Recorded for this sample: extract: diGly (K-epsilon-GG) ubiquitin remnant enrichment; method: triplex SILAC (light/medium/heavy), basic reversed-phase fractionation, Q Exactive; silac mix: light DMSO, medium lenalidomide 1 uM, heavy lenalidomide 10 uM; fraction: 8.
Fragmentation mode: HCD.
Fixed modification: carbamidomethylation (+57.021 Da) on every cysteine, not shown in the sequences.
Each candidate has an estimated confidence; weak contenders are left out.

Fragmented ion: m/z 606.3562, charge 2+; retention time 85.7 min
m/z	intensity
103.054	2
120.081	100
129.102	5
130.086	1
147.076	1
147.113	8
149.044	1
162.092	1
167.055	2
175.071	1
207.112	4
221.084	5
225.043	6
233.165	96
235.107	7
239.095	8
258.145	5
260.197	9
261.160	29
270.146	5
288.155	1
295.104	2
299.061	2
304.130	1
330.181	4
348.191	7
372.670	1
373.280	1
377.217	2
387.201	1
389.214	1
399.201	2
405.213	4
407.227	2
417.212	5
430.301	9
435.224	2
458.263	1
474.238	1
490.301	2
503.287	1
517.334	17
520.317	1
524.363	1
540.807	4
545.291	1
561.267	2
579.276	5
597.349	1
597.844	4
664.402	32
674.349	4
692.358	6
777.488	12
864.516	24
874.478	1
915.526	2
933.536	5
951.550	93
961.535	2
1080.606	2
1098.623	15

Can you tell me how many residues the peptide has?
Number of residues: 11.

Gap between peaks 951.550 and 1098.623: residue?
Observed difference: 147.073. Matching residue: phenylalanine (F). Residue mass: 147.068.

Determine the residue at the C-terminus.
Lysine, i.e. K.

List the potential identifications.
LFSSLFSGILK
Match probability: 0.99

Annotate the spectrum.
[(120.08, "immonium F"), (129.10, "y1-H2O"), (130.09, "y1-NH3"), (147.08, "internal SS-CO"), (147.11, "y1"), (175.07, "internal SS"), (207.11, "internal FS-CO"), (233.17, "a2"), (235.11, "internal FS"), (258.15, "internal SGI"), (260.20, "y2"), (261.16, "b2"), (270.15, "internal SSL-H2O"), (288.16, "internal SSL"), (330.18, "b3-H2O"), (348.19, "b3"), (373.28, "y3"), (405.21, "internal LFSG"), (407.23, "a4"), (417.21, "b4-H2O"), (430.30, "y4"), (435.22, "b4"), (517.33, "y5"), (540.81, "y10-H2O 2+"), (597.35, "precursor-H2O 2+"), (597.84, "precursor-NH3 2+"), (664.40, "y6"), (777.49, "y7"), (864.52, "y8"), (933.54, "y9-H2O"), (951.55, "y9"), (1080.61, "y10-H2O"), (1098.62, "y10")]